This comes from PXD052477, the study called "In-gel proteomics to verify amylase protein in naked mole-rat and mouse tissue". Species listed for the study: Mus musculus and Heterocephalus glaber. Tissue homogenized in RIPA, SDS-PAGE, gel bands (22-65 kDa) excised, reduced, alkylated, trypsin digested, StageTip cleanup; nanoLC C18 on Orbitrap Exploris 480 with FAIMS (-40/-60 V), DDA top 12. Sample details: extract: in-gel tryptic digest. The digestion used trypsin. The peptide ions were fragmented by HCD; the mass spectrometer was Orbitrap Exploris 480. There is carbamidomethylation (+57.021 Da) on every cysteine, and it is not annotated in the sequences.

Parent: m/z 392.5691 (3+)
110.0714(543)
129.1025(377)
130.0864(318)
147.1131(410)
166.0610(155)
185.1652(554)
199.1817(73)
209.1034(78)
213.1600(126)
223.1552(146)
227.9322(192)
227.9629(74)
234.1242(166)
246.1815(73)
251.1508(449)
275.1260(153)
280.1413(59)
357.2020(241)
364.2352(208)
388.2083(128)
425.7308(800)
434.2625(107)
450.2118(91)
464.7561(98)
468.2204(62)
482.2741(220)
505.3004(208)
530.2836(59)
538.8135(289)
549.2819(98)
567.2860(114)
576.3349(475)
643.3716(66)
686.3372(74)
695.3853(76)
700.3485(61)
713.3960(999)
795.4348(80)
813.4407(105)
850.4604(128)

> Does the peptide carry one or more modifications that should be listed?
No reportable modification.

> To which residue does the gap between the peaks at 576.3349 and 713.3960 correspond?
Peak-to-peak difference 137.0611; matches histidine (H), residue mass 137.0589.

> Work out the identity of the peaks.
147.1131 [y1 +K] | 246.1815 [y2 +V] | 434.2625 [y4 +ST] | 505.3004 [y5 +A] | 576.3349 [y6 +A] | 713.3960 [y7 +H] | 357.2020 [y7²⁺] | 850.4604 [y8 +H] | 425.7308 [y8²⁺] | 482.2741 [y9²⁺ +L] | 538.8135 [y10²⁺ +L] | 213.1600 [b2 +VL] | 129.1025 [y1-H2O] | 130.0864 [y1-NH3] | 695.3853 [y7-H2O] | 185.1652 [a2] | 209.1034 [internal-HA] | 223.1552 [internal-LH-CO] | 251.1508 [internal-LH] | 275.1260 [internal-HH] | 280.1413 [internal-HAA] | 364.2352 [internal-LLH] | 388.2083 [internal-LHH] | 110.0714 [H immonium]

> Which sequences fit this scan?
VLLHHAASTVK, 0.99

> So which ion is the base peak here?
m/z 713.3960 corresponds to y7, i.e. the last 7 residues (HAASTVK), charge 1+.

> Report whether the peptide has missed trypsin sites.
None.

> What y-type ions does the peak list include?
y1, y2, y4, y5, y6, y7, y8, y9 and y10.

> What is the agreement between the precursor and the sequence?
The computed m/z is 392.5680; the error is therefore +2.7 ppm.